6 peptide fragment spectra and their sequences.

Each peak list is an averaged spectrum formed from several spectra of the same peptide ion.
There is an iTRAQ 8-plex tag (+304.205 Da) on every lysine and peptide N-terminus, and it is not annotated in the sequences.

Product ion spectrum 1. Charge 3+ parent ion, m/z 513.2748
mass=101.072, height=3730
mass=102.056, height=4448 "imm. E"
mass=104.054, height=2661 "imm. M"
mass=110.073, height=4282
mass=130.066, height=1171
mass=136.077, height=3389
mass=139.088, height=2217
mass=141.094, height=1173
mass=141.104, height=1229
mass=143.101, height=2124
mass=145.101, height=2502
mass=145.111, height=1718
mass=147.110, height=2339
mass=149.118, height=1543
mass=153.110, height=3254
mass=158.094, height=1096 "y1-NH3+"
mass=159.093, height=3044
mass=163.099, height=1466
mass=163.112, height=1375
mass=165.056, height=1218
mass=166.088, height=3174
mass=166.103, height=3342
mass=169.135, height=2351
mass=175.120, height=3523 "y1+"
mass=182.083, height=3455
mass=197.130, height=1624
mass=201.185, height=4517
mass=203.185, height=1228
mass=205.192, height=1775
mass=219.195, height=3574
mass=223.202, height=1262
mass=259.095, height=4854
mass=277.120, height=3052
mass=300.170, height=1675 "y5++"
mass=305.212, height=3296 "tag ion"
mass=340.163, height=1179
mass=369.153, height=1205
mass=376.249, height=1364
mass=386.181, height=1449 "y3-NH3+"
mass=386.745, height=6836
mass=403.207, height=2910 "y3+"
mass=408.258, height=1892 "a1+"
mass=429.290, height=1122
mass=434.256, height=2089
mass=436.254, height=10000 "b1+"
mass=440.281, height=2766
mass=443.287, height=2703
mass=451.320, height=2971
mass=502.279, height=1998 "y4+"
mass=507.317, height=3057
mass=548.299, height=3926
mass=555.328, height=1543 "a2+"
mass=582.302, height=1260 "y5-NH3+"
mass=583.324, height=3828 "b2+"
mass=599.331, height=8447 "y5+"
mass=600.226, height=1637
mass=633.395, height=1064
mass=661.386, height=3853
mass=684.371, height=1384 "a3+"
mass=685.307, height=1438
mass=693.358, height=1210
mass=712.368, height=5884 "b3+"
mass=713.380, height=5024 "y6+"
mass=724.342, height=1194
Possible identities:
* MFEINPVNNR (99%)
Mods: only the fixed ones | Calculated monoisotopic mass: 1536.8026 Da | Backbone bonds with an ion: 8 of 9

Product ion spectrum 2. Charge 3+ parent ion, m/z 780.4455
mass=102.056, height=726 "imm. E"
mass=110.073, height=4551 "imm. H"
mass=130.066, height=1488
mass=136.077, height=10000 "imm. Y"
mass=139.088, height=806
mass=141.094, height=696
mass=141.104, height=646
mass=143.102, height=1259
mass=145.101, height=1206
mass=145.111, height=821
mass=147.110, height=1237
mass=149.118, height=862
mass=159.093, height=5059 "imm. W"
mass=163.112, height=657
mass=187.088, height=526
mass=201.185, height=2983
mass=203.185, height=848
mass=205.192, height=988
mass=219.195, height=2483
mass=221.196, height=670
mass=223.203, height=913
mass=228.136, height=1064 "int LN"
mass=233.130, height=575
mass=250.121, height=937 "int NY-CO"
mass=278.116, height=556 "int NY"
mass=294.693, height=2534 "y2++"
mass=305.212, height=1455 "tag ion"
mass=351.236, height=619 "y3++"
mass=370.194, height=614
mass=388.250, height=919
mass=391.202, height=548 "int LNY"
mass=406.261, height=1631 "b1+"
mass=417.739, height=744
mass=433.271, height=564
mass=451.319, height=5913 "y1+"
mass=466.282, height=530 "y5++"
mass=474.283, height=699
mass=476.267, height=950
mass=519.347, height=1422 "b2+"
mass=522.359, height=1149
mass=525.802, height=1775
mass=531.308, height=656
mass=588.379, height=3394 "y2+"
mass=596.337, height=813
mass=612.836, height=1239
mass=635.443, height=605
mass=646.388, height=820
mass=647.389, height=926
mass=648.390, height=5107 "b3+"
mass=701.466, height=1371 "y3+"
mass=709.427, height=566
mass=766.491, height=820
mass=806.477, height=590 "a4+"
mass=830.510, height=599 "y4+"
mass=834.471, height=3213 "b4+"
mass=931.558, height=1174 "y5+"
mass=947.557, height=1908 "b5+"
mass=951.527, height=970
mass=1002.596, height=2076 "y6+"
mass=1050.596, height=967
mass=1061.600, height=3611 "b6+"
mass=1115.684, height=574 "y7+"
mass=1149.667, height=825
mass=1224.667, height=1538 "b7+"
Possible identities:
* TIEWLNYIATELHK (99%)
Mods: only the fixed ones | Calculated monoisotopic mass: 2338.3146 Da | Backbone bonds with an ion: 13 of 13

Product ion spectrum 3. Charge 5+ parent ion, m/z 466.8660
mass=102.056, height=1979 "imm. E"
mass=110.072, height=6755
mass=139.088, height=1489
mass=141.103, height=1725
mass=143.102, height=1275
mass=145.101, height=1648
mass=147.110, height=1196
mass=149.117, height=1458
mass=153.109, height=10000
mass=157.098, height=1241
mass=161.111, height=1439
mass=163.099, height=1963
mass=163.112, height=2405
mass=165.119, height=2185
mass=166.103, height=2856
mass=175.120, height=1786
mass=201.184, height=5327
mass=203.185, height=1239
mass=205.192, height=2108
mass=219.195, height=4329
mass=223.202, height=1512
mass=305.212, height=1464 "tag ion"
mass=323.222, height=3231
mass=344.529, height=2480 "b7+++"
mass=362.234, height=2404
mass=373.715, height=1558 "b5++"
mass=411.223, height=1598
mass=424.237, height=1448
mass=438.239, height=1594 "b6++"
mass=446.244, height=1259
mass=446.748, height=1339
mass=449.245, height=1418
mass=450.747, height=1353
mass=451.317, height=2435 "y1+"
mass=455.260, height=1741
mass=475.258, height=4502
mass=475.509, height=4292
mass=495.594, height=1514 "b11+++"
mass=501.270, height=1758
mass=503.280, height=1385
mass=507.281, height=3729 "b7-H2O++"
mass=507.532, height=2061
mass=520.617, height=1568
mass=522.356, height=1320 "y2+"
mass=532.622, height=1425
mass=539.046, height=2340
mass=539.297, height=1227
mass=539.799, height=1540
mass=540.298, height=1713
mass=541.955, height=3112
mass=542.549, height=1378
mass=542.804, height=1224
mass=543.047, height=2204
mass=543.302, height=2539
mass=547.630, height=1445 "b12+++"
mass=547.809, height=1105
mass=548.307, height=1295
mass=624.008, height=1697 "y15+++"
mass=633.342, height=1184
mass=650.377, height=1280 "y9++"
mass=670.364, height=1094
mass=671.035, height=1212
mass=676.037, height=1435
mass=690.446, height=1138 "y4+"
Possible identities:
* RGGGNERPQNNRPAAK (90%)
Mods: only the fixed ones | Calculated monoisotopic mass: 2329.2937 Da | Backbone bonds with an ion: 8 of 15

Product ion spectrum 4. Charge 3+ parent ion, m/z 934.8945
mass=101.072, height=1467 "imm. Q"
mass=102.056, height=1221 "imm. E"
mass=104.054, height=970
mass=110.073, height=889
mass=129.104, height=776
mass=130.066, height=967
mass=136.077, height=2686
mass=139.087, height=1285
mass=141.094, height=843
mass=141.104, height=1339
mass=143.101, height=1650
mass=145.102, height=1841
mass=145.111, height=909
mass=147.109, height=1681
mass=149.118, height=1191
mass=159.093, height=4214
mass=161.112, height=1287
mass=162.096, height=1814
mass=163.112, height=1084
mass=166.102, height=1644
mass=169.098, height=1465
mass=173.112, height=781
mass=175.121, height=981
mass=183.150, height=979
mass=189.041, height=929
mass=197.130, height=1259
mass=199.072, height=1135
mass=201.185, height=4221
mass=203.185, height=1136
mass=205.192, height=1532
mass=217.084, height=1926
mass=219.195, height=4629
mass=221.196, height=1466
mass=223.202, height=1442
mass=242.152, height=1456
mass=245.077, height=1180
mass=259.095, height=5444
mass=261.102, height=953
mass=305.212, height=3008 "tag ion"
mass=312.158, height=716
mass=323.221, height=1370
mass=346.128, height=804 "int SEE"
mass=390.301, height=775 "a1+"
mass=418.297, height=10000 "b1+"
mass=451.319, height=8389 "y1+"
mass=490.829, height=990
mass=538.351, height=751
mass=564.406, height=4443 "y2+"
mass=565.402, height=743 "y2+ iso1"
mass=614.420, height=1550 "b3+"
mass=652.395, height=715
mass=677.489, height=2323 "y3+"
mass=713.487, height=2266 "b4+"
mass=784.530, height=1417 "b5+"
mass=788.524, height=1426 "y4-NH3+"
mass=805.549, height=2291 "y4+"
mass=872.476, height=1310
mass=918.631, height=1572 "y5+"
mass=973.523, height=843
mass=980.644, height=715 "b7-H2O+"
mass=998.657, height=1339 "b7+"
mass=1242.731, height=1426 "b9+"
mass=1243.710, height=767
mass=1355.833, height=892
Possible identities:
* LPVVATLN(+0.98)ELSEEALIQILK (99%)
Mods: deamidation on N8 | Calculated monoisotopic mass: 2801.6615 Da | Backbone bonds with an ion: 11 of 19

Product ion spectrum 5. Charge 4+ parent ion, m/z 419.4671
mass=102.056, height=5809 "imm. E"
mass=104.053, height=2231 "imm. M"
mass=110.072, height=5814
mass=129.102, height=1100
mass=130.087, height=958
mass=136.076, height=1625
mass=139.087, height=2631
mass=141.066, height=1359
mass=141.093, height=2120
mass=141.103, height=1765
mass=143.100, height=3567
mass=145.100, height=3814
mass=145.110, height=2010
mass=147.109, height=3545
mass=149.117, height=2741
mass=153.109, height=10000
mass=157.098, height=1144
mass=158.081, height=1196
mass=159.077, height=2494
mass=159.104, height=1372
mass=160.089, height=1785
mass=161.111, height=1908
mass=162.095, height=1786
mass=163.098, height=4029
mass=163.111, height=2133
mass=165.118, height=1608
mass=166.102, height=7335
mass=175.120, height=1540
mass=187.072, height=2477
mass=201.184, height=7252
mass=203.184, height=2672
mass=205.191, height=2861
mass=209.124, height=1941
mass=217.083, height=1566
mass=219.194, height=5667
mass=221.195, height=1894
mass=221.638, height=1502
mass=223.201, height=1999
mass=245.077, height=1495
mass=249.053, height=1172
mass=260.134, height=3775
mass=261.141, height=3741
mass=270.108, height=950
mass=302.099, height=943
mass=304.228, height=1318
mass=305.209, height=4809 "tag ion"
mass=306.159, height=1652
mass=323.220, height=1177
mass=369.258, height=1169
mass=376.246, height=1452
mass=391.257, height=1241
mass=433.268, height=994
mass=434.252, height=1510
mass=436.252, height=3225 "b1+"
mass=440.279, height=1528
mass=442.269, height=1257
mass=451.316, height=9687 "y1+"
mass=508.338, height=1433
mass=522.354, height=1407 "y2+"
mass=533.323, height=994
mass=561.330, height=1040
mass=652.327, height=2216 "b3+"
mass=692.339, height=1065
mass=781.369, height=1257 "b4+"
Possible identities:
* MTDEAGEDAK (90%)
Mods: only the fixed ones | Calculated monoisotopic mass: 1673.8392 Da | Backbone bonds with an ion: 5 of 9

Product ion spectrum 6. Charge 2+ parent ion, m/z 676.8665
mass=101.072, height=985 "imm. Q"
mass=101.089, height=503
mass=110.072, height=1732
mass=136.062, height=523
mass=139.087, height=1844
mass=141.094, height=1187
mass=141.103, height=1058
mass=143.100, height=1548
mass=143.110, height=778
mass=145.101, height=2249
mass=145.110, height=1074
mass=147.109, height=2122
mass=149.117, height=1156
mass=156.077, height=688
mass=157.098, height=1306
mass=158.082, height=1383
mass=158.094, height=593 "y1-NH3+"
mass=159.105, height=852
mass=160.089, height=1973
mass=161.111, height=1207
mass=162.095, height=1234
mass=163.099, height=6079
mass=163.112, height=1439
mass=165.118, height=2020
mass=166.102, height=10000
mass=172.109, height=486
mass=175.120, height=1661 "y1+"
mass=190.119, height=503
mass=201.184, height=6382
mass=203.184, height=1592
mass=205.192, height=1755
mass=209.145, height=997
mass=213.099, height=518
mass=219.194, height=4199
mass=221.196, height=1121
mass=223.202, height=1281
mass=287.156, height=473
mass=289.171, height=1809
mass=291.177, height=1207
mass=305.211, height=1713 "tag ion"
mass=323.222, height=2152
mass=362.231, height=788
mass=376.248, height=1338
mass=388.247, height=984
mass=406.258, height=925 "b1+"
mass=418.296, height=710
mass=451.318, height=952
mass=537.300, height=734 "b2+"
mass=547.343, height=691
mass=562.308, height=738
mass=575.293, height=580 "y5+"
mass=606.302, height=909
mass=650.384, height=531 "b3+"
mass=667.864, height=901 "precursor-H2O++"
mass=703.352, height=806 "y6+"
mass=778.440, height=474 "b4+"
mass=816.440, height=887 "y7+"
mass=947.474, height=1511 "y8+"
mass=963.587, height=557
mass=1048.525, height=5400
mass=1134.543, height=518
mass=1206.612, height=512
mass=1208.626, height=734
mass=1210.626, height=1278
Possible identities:
* TMLQQQGSR (90%)
Mods: only the fixed ones | Calculated monoisotopic mass: 1351.7185 Da | Backbone bonds with an ion: 5 of 8

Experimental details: Sample from Escherichia coli. Acquired with HCD fragmentation.